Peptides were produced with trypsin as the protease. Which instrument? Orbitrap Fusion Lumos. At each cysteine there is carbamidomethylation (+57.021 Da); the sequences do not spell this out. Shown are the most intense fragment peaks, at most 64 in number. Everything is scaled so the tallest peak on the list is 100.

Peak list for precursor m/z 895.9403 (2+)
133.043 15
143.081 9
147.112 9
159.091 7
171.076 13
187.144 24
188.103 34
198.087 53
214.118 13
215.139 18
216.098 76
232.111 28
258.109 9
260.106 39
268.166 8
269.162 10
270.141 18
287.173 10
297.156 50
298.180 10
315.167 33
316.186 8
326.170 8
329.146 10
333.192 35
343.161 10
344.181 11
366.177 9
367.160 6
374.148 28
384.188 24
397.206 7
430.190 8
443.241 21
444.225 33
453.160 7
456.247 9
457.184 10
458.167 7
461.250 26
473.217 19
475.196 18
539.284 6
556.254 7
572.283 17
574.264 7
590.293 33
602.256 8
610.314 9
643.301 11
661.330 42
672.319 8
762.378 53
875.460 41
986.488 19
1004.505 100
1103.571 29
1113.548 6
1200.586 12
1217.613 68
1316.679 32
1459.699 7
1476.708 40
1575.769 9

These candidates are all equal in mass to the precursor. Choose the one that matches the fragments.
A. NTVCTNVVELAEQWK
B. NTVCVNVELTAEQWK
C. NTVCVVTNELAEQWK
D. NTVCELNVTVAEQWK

Chosen: B (NTVCVNVELTAEQWK).

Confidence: 99%
Peak identities:
ion	m/z
y1 +K	147.11
y2 +W	333.19
y3 +Q	461.25
y4 +E	590.29
y5 +A	661.33
y6 +T	762.38
y7 +L	875.46
y8 +E	1004.51
y9 +V	1103.57
y10 +N	1217.61
y11 +V	1316.68
y12 +C	1476.71
y13 +V	1575.77
b2 +NT	216.10
b3 +V	315.17
b4 +C	475.20
b5 +V	574.26
y3-H2O	443.24
y3-NH3	444.23
y4-H2O	572.28
y8-H2O	986.49
y10-NH3	1200.59
b2-H2O	198.09
b3-H2O	297.16
b4-H2O	457.18
b4-NH3	458.17
b5-H2O	556.25
a2	188.10
a3	287.17
int. LT-CO	187.14
int. VN	214.12
int. LT	215.14
int. VC-CO	232.11
int. EQ	258.11
int. VC	260.11
int. ELT-H2O	326.17
int. AEQ	329.15
int. NVE	343.16
int. ELT	344.18
int. CVN	374.15
int. TAEQ	430.19
int. NVEL	456.25
int. VCVN	473.22
C(cam) immonium	133.04
W immonium	159.09